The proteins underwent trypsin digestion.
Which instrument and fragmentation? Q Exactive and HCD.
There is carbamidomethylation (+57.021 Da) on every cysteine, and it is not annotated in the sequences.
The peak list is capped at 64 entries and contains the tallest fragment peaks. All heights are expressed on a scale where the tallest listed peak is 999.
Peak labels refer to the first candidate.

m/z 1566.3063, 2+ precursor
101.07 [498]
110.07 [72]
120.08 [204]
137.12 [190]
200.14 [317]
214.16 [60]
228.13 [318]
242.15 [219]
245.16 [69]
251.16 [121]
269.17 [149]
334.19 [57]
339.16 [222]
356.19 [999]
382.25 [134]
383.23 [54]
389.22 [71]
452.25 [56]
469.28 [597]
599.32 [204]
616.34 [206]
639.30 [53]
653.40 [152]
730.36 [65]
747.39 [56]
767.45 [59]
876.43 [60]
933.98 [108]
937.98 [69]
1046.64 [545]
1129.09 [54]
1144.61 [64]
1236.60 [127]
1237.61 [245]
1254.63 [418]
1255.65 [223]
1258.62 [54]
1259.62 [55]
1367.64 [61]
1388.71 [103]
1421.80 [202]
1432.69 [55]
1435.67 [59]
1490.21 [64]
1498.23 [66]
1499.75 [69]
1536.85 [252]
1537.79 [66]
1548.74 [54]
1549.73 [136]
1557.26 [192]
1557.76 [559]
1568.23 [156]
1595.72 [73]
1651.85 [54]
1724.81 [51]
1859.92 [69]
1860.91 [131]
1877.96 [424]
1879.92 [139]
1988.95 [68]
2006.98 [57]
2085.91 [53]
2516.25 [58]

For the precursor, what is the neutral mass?
Mass (neutral) 3130.598 Da, computed as (m/z − 1.00728) × 2.

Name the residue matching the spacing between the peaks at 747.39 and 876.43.
Measured gap 129.04 versus residue mass 129.04: a match to glutamate (E).

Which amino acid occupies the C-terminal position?
Lysine (K).

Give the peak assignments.
y2 +NK(+8.01) 269.17, y3 +L 382.25, y6 +TGI 653.40, y7 +N 767.45, y9 +R(+10.01)L 1046.64, y12 +LFD 1421.80, y13 +D 1536.85, y14 +D 1651.85, y16 +PE 1877.96, y21 2516.25, y21^2 1258.62, y23^2 +LF 1388.71, b2 +NL 228.13, b3 +Q 356.19, b4 +L 469.28, b5 +F 616.34, b6 +M 747.39, b7 +E 876.43, b10 +NK(+8.01)Q 1254.63, y1-H2O 137.12, y2-H2O 251.16, y16-NH3 1860.91, b3-NH3 339.16, b4-NH3 452.25, b5-NH3 599.32, b6-NH3 730.36, b10-NH3 1237.61, a2 200.14, precursor-NH3^2 1557.76, internal LQ-CO 214.16, internal LQ 242.15, internal QLF 389.22, immonium Q 101.07, immonium F 120.08

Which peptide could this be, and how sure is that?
{"NLQLFMENK(+8.01)QPEDDLFDR(+10.01)LNTGILNK(+8.01)": "99%"}